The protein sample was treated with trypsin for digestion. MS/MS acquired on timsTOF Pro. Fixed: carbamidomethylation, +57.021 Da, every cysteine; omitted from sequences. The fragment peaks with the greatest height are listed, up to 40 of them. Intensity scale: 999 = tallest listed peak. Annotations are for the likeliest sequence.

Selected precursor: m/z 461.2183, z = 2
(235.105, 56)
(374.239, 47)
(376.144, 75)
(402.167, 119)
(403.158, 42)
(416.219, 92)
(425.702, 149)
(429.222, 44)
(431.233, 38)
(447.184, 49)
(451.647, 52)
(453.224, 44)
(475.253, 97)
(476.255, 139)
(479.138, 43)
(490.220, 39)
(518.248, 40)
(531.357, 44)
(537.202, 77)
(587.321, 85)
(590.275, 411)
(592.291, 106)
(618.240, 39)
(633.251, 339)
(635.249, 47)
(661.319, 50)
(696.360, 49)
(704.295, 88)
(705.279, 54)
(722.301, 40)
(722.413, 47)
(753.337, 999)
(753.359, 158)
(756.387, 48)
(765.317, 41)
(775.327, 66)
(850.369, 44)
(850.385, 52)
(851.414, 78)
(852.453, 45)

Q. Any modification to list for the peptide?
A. No.

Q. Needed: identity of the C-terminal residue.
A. Lysine [K].

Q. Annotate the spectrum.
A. 475.25 y_5; 590.28 y_6 +D; 753.34 y_7 +Y; 850.39 y_8 +P; 425.70 y_8++; 447.18 b_4; 704.30 b_7 +AAD; 775.33 b_8 +A; 633.25 int PYDAAD

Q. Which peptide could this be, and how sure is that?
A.
1. APYDAADAK [very high]